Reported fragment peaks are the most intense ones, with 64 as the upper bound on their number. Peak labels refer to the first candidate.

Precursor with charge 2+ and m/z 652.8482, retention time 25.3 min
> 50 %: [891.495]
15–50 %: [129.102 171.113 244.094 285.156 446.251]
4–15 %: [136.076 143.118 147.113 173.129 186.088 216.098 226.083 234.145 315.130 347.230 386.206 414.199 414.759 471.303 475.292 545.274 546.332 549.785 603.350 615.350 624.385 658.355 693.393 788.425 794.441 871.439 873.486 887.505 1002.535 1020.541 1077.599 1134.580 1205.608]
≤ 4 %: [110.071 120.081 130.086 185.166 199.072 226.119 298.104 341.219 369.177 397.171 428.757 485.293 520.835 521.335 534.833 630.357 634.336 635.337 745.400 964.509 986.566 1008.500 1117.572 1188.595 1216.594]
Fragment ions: [(147.113, "y1"), (234.145, "y2"), (347.230, "y3"), (475.292, "y4"), (693.393, "y6"), (794.441, "y7"), (891.495, "y8"), (446.251, "y8²⁺"), (1020.541, "y9"), (1134.580, "y10"), (1205.608, "y11"), (171.113, "b2"), (285.156, "b3"), (414.199, "b4"), (129.102, "y1-H2O"), (130.086, "y1-NH3"), (873.486, "y8-H2O"), (1002.535, "y9-H2O"), (1188.595, "y11-NH3"), (397.171, "b4-NH3"), (143.118, "a2"), (386.206, "a4"), (186.088, "int. AN"), (216.098, "int. NE-CO"), (226.083, "int. NE-H2O"), (244.094, "int. NE"), (315.130, "int. ANE"), (545.274, "int. PTFAQ"), (658.355, "int. PTFAQL"), (120.081, "imm(F)")]
Suggested sequence: VANEPTFAQLSK (confidence 99%)
Modifications: none
Theoretical neutral mass: 1303.6772 Da
Explained intensity: 72%
Bond coverage: 10 of 11
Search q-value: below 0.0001
Source protein: Exonuclease RNase T and DNA polymerase III (Celly_0486, F0R9Z2)
Position in protein: 68-79
Species: Cellulophaga lytica
Neutral mass: 1303.682 Da

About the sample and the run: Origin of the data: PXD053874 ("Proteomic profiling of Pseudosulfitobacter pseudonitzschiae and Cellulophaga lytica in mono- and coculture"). Species in the dataset: Cellulophaga lytica and Pseudosulfitobacter pseudonitzschiae. The sample: material: cells from agar colonies; medium: RMAR agar (1.2% agar). Digest: trypsin. The fragmentation method was HCD, and the measurements were made on Orbitrap Exploris 480.